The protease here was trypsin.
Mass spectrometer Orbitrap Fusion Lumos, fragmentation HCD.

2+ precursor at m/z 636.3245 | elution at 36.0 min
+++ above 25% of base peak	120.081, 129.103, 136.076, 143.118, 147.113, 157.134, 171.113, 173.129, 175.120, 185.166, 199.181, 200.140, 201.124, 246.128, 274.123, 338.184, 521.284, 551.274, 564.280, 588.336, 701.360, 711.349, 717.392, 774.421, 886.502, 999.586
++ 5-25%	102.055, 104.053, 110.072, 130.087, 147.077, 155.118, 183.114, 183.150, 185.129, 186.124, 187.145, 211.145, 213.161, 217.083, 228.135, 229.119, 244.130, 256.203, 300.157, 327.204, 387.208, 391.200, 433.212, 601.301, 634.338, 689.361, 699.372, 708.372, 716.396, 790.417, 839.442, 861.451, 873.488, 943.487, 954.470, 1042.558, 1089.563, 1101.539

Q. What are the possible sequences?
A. AVFDKFPEYR
Estimated confidence: 0.99
Also possible: none

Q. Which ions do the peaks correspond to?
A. 143.118: a2 | 120.081: imm. F | 136.076: imm. Y | 564.280: y4 | 711.349: y5 | 551.274: y8^2+ | 171.113: b2 | 338.184: y2 | 175.120: y1 | 839.442: y6 | 954.470: y7 | 1101.539: y8 | 708.372: b6 | 391.200: internal FDK | 102.055: imm. E | 433.212: b4

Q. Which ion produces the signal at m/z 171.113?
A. For m/z 171.113, the assignment is b2: the first 2 residues (AV), charge 1+.

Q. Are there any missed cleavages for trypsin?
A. Number missed: 1, directly after K5.

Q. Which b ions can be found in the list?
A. b2, b4 and b6.

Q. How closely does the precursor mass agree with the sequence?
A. Calc. m/z 636.3246, error -0.1 ppm.